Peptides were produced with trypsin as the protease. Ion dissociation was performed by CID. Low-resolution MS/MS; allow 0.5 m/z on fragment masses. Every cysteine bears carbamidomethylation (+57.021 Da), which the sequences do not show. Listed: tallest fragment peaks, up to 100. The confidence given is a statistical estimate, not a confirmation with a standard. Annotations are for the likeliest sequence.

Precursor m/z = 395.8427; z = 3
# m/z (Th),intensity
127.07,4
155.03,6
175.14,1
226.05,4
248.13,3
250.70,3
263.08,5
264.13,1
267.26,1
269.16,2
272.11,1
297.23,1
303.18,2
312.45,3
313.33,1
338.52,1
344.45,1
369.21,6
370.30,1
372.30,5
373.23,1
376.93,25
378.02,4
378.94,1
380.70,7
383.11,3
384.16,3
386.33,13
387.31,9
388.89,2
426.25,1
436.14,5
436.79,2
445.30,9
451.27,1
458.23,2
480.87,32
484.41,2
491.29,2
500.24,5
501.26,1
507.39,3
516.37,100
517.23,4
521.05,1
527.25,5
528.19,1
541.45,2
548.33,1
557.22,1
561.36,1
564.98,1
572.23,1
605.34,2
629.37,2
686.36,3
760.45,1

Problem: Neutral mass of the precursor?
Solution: Evaluating 3 × (m/z − 1.00728) gives 1184.506 Da.

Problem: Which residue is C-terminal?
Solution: Arginine (R)

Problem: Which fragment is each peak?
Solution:
y3+	369.21
y4+	500.24
y4++	250.70
y6++	380.70
y7++	445.30
y8++	480.87
y9++	516.37
y10+++	376.93
b2+	155.03
b3+	226.05
b7+	686.36
a2+	127.07
y3+ M+1	370.30
y4+ M+1	501.26

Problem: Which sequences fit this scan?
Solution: GPAAEMEMGHR, near certain, 99%

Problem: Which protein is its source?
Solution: FMN-dependent NADH:quinone oxidoreductase 2 (azoR2, O32224), residues 154 to 164.